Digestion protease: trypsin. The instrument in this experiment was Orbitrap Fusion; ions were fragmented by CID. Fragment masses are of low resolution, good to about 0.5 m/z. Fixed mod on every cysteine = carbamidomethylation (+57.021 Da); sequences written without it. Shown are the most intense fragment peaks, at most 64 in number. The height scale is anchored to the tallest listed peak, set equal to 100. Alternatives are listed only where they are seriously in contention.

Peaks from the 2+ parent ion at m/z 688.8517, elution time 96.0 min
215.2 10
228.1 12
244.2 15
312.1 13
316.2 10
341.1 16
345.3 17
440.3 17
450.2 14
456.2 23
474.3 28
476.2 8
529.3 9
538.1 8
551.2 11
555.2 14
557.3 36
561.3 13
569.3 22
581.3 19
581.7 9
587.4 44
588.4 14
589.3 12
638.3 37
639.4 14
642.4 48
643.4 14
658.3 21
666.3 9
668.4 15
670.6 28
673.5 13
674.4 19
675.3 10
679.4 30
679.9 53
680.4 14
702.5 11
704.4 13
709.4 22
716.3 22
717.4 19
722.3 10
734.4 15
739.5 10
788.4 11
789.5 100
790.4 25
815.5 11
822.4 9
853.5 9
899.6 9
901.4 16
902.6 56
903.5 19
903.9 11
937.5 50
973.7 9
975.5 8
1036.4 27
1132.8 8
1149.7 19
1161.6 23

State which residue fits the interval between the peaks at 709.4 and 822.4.
Peak-to-peak difference 113.0; matches leucine or isoleucine (L/I), residue mass 113.1.

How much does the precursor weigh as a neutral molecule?
1375.689 Da = 2 × (m/z − 1.00728).

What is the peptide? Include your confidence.
LNLVDLAGMESSK
Assignment confidence: 99%
Lower-ranked matches: none found

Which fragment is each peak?
228.1 b2, 341.1 b3, 440.3 b4, 450.2 y4, 555.2 b5, 581.3 y5, 638.3 y6, 639.4 y6 isotope, 668.4 b6, 679.9 prec-H2O++, 709.4 y7, 739.5 b7, 822.4 y8, 937.5 y9, 1036.4 y10, 1149.7 y11

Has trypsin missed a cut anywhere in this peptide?
There are none.

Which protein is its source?
Kinesin motor domain-containing protein (AB1Y20_015166, A0AB34JX19), residues 332 to 344; it is shared, with other genes numbering 1.

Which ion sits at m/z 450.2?
The signal at m/z 450.2 corresponds to y4, namely the last 4 residues (ESSK), charge 1+.

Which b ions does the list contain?
b2, b3, b4, b5, b6 and b7.